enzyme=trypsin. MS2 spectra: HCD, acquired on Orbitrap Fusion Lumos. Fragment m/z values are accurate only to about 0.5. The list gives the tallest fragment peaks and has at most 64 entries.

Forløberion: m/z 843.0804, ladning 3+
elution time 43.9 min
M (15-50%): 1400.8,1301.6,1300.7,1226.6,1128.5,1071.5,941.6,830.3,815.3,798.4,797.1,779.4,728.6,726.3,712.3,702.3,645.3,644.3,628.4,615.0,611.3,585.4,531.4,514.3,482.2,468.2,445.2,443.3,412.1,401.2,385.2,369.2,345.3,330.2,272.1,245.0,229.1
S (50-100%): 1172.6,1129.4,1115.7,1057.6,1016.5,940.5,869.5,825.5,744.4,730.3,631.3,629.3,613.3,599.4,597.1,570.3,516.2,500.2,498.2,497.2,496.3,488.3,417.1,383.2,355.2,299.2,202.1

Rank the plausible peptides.
AVQAGGDIVGEMVQTMAAIDQSAHK, 99%

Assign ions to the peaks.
{"355.2": "y3", "570.3": "y5", "798.4": "y7", "869.5": "y8", "940.5": "y9", "1071.5": "y10", "1172.6": "y11", "1300.7": "y12", "299.2": "b3", "599.4": "b7", "712.3": "b8", "1128.5": "b12", "830.3": "y15^2 or b17^2", "941.6": "y9+i", "1301.6": "y12+i"}

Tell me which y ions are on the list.
y3, y5, y7, y8, y9, y10, y11 and y12.

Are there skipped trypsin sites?
No site was missed.

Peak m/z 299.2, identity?
The ion b3 accounts for m/z 299.2: the first 3 residues (AVQ), charge 1+.